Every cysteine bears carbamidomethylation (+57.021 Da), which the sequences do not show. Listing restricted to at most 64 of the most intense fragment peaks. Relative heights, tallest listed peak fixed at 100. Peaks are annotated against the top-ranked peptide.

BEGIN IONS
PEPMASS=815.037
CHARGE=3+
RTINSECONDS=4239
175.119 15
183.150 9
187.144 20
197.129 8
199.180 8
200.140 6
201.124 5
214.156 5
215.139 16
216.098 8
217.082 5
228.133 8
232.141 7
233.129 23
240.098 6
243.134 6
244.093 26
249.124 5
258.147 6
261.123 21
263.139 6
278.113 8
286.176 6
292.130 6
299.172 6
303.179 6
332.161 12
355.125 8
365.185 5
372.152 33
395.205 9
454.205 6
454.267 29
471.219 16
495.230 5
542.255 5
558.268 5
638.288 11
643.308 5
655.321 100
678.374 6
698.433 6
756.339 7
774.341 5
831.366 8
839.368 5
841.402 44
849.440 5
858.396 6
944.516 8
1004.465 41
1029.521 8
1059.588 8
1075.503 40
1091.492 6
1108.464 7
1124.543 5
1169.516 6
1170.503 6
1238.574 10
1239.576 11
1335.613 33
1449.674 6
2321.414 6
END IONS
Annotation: 175.119 y1 +R, 232.141 y2 +G, 395.205 y3 +Y, 558.268 y4 +Y, 655.321 y5 +P, 841.402 y6 +W, 1004.465 y7 +Y, 1075.503 y8 +A, 1238.574 y9 +Y, 1335.613 y10 +P, 1449.674 y11 +N, 244.093 b2 +DQ, 372.152 b3 +Q, 471.219 b4 +V, 542.255 b5 +A, 643.308 b6 +T, 774.341 b7 +M, 831.366 b8 +G, 1091.492 y18-H2O++, 355.125 b3-NH3, 756.339 b7-H2O, 216.098 a2, 200.140 QV-CO internal, 228.133 QV internal, 233.129 PY-CO internal, 261.123 PY internal, 278.113 YN internal, 299.172 QVA internal, 332.161 PYA internal, 1239.576 y9 iso1
Sequence: DQQVATMGYNPYAYWPYYGR
ID confidence: 0.99
Other contenders: none in contention
Modified residues: none
Formula: C114H151N27O32S
Monoisotopic mass: 2442.0739 Da
Bond coverage: 18 of 19
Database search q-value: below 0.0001
Measured neutral mass: 2442.089 Da

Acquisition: Digestion was done with trypsin. Note that fragmentation was by HCD.